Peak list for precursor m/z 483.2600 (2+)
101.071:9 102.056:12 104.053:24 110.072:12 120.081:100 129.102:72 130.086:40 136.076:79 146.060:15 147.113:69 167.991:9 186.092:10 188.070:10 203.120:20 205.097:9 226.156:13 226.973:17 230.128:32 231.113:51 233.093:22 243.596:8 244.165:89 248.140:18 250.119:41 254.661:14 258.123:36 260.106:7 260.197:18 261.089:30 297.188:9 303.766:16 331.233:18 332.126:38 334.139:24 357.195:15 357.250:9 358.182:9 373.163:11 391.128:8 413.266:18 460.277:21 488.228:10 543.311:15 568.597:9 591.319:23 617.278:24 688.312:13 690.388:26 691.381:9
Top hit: QFVMEALK - 99%
PTMs: none; Elemental formula: C44H72N10O12S; Monoisotopic mass: 964.5052 Da; Share of listed intensity explained: 48%; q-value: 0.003; Neutral mass: 964.505 Da; Residues the ladder does not order: Q1-F2
Peak labels:
ion	m/z
a1	101.071
immonium E	102.056
immonium M	104.053
immonium F	120.081
y1-H2O	129.102
y1-NH3	130.086
y1	147.113
a2	248.140
b2-H2O	258.123
y2	260.197
y3	331.233
MEA internal	332.126
b3-H2O	357.195
y4	460.277
b4-H2O	488.228
y5	591.319
b5-H2O	617.278
b6-H2O	688.312
y6	690.388

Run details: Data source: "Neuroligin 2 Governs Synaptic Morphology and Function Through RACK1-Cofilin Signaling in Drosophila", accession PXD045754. Sample organism: Drosophila melanogaster. The study asks how Drosophila Neuroligin 2 (DNlg2) controls F-actin assembly at the neuromuscular junction. Mass spectrometry was used to find DNlg2-interacting proteins. One experiment used GFP-Trap pull-down of EGFP-tagged DNlg2 against a GFP-only control. The other used GST pull-downs of the extracellular and intracellular DNlg2 fragments incubated with adult fly head lysate. Sample conditions: extract: affinity pull-down. Digestion was done with trypsin. Note that the data were acquired on Q Exactive with HCD fragmentation.